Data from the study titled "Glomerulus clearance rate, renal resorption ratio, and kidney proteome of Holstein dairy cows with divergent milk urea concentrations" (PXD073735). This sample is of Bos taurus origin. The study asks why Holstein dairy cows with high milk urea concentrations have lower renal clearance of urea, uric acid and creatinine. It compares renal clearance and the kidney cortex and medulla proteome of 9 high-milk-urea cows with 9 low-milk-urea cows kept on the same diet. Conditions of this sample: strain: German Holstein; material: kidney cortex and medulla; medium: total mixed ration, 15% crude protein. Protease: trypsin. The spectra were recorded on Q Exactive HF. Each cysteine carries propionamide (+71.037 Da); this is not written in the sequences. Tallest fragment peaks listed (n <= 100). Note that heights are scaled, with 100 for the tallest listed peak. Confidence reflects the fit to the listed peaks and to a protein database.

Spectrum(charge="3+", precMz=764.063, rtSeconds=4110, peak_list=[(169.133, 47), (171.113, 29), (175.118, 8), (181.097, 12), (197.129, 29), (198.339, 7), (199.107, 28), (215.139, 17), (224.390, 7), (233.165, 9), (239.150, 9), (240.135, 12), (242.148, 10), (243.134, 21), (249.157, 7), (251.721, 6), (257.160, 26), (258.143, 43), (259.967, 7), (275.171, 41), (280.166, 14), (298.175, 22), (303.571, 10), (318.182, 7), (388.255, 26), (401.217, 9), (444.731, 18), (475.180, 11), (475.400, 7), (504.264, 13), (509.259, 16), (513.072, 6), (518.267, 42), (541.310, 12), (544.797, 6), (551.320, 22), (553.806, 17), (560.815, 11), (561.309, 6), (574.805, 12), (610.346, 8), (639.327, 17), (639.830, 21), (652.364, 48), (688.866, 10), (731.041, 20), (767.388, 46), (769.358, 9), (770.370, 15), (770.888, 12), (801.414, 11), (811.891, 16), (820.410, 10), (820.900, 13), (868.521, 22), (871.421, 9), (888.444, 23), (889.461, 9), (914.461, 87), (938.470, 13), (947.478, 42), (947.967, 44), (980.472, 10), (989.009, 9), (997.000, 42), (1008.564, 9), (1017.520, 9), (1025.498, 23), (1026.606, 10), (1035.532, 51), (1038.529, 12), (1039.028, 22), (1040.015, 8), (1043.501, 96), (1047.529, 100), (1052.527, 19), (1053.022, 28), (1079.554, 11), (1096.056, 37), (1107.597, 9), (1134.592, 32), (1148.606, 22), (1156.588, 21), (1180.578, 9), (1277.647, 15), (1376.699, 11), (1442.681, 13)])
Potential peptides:
#1 VPTVSRPYSFIEFDTYIQK [very high]
From protein: Vesicle-trafficking protein SEC22b (SEC22B, F1MLE8); Precursor neutral mass: 2289.167 Da; Residues the ladder does not order: S5-F10, Q18-K19
Fragment ions: 275.171 = y2; 388.255 = y3; 551.320 = y4; 652.364 = y5; 767.388 = y6; 914.461 = y7; 1043.501 = y8; 1156.588 = y9; 947.478 = y15(2+); 997.000 = y16(2+); 1047.529 = y17(2+); 1096.056 = y18(2+); 731.041 = y18(3+); 197.129 = b2; 298.175 = b3; 1134.592 = b10; 1376.699 = b12; 688.866 = b12(2+); 257.160 = y2-H2O; 258.143 = y2-NH3; 1025.498 = y8-H2O; 938.470 = y15-H2O(2+); 1038.529 = y17-H2O(2+); 1039.028 = y17-NH3(2+); 280.166 = b3-H2O; 169.133 = a2; 171.113 = internal-PT-CO; 181.097 = internal-PT-H2O; 199.107 = internal-PT; 215.139 = internal-IE-CO; 242.148 = internal-IQ; 243.134 = internal-IE; 541.310 = internal-PTVSR